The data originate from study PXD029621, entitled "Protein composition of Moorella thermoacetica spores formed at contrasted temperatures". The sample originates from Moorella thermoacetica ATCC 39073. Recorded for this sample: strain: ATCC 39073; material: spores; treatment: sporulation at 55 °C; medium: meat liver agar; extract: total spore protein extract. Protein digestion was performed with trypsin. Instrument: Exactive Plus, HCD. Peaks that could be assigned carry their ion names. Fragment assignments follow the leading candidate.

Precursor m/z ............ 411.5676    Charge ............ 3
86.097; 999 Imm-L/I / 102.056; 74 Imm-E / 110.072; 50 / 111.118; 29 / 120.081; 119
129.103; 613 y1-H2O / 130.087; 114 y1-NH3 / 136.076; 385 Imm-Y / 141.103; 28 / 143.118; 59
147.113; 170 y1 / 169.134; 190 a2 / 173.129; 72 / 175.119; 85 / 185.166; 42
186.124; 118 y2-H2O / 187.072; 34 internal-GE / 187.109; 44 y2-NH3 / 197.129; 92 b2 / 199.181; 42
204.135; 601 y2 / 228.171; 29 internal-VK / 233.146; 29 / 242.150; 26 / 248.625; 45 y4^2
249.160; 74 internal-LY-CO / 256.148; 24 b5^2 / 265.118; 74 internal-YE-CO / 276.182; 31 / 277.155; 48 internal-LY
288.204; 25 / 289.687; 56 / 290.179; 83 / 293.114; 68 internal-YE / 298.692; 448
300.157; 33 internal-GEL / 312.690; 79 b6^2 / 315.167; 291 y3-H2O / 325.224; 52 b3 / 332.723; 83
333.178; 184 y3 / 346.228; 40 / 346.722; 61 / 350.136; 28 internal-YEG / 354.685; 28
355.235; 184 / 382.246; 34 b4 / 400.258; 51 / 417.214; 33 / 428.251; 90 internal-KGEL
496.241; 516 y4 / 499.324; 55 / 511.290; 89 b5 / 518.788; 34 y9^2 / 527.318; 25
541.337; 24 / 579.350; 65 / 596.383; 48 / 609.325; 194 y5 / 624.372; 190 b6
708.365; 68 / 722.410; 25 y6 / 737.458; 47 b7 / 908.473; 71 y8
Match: PVKGELLYEGK
Estimated confidence: 0.99
Chemical formula: C57H93N13O17; Precursor error: -0.2 ppm; Explained intensity: 74%; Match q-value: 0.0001